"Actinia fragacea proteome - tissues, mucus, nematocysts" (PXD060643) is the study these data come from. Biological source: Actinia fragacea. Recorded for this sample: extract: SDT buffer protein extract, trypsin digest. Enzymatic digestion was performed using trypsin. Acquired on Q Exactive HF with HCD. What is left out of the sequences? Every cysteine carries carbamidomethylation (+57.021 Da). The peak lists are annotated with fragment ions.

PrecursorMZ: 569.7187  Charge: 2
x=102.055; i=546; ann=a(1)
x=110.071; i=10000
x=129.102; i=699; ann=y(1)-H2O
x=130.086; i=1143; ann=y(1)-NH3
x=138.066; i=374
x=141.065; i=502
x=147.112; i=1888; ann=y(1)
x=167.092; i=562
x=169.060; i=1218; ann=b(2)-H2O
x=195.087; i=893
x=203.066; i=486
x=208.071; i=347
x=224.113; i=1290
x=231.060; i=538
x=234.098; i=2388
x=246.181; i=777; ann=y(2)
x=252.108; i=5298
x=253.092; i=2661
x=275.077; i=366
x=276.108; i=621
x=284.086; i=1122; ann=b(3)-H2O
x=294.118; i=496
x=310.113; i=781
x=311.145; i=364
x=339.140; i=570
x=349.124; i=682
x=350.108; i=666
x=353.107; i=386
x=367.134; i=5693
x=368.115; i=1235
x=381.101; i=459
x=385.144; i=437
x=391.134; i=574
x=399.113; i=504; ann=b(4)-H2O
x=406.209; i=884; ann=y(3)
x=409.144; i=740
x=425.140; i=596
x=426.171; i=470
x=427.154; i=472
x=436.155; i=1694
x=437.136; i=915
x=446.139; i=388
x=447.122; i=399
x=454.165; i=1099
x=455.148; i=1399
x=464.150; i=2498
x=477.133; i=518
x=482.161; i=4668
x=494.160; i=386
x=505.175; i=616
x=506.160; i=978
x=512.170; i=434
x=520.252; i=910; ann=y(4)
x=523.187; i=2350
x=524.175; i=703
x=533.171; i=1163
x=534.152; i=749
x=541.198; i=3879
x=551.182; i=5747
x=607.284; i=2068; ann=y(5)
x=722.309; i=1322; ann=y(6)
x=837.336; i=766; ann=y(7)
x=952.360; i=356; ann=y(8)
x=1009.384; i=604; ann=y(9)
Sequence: EGDDN(+0.98)SNCVK
Estimated confidence: almost certain
Modifications: deamidation on N5
Share of listed intensity explained: 17%
Backbone bonds with an ion: 9 of 9
Residues the ladder does not order: none